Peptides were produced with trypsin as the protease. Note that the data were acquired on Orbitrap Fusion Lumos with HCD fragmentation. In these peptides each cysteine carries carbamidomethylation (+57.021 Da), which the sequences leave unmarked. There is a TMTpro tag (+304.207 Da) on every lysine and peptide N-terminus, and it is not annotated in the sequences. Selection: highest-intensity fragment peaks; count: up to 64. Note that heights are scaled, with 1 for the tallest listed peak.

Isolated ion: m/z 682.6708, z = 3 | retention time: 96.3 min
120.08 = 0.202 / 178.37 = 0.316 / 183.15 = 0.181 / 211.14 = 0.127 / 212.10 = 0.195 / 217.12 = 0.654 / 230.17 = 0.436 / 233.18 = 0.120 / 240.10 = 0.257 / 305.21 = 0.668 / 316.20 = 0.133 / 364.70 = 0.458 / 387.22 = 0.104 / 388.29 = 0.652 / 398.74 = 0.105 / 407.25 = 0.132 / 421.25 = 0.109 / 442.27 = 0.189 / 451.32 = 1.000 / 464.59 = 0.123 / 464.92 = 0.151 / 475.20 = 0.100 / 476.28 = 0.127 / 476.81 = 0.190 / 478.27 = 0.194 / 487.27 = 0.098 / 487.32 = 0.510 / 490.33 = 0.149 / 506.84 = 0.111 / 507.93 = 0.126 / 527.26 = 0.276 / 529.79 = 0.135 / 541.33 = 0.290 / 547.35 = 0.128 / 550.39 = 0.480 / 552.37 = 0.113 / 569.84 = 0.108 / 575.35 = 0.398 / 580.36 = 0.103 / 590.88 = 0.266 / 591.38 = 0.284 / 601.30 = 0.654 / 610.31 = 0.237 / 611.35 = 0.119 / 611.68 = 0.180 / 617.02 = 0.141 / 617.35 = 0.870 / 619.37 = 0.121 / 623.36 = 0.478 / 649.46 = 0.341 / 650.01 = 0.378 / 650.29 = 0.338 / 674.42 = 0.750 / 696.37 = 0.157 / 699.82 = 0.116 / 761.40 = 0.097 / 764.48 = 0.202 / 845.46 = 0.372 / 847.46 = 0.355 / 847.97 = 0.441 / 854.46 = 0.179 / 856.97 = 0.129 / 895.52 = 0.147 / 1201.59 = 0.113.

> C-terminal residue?
Lysine (K).

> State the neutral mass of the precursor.
Neutral mass: 2044.991 Da; formula: (m/z − 1.00728) × 3.

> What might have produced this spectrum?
{"S[+79.9663]RES[+79.9663]LNMDVVK": "very high"}

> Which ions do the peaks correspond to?
y1+ = 451.32, whole tag = 305.21, y2+ = 550.39, precursor-H3PO4+++ = 650.01, y3+ = 649.46, b8-H3PO4++ = 650.29, b6-H3PO4++ = 527.26, b2-H2O+ = 610.31, y4+ = 764.48, y5+ = 895.52, b9-H3PO4++ = 699.82

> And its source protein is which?
Kinesin light chain 1 (Klc1, O88447), residues 520 to 530.

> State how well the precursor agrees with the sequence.
theoretical_mz=682.6711; error=-0.4 ppm.

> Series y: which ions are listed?
y1, y2, y3, y4 and y5.

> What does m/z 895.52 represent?
Ion y5+ is the peak at m/z 895.52: the last 5 residues (MDVVK), charge 1+.